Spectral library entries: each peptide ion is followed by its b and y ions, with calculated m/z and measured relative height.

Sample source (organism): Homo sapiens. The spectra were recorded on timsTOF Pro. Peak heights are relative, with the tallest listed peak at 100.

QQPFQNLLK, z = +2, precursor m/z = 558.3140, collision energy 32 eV
257.124	34	b2
260.197	32	y2
354.177	23	b3
373.281	10	y3
487.324	24	y4
615.382	19	y5
629.304	18	b5
762.451	23	y6
859.504	100	y7

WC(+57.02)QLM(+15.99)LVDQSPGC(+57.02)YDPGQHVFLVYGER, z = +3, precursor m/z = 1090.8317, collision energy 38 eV
347.117	17	b2
475.176	39	b3
524.246	48	y4
560.301	47	y9²⁺
588.260	56	b4
623.315	8	y5
701.367	100	y12²⁺
735.295	39	b5
758.881	40	y13²⁺
840.412	45	y14²⁺
848.379	18	b6
883.467	35	y7
947.448	34	b7
982.536	36	y8
997.465	78	y17²⁺
1040.981	36	y18²⁺
1105.010	42	y19²⁺
1119.595	38	y9
1162.524	50	y20²⁺
1190.533	32	b9
1212.058	59	y21²⁺
1268.600	48	y22²⁺
1324.590	43	b22²⁺
1342.118	30	y23²⁺
1374.618	16	b11
1398.660	61	y24²⁺
1548.688	34	b26²⁺

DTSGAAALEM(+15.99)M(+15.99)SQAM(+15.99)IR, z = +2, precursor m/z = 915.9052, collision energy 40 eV
217.082	17	b2
288.203	31	y2
304.114	22	b3
361.135	26	b4
432.173	78	b5
435.238	18	y3
503.210	39	b6
506.276	47	y4
574.247	100	b7
634.334	29	y5
687.331	49	b8
721.366	23	y6
816.373	19	b9
868.402	14	y7
963.409	5	b10
1015.437	27	y8
1110.444	25	b11
1144.479	21	y9
1257.564	24	y10
1325.535	16	b13
1328.601	19	y11
1399.638	22	y12

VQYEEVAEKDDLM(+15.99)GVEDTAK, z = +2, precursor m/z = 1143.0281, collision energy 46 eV
391.198	54	b3
563.267	100	y5
649.283	79	b5
748.351	74	b6
819.388	39	b7
979.477	87	y9
1191.553	87	b10
1537.705	57	y14

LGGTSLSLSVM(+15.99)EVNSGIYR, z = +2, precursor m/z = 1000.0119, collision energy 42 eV
329.182	100	b4
338.182	59	y2
508.288	29	y4
529.298	50	b6
595.320	50	y5
616.330	41	b7
709.363	40	y6
729.414	26	b8
1062.550	40	b11
1084.509	9	y9
1270.610	20	y11
1290.661	23	b13
1404.704	24	b14

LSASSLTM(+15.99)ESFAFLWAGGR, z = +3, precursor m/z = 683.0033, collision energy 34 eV
289.162	42	y3
330.185	71	y6²⁺
360.199	98	y4
546.278	100	y5
559.309	9	b6
659.362	100	y6
660.356	42	b7
806.431	10	y7
807.392	54	b8
877.468	83	y8
936.434	19	b9
1023.466	10	b10
1024.536	35	y9
1111.568	42	y10
1241.572	10	b12
1388.640	45	b13
1501.724	9	b14

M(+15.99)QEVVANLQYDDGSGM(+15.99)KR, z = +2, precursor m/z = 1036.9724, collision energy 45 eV
276.101	100	b2
405.144	24	b3
504.212	84	b4
603.281	25	b5
651.324	94	y6
674.318	55	b6
766.351	50	y7
788.361	41	b7
881.378	47	y8
901.445	68	b8
1044.442	16	y9
1172.500	72	y10
1307.594	76	b11
1399.627	11	y12
1470.664	32	y13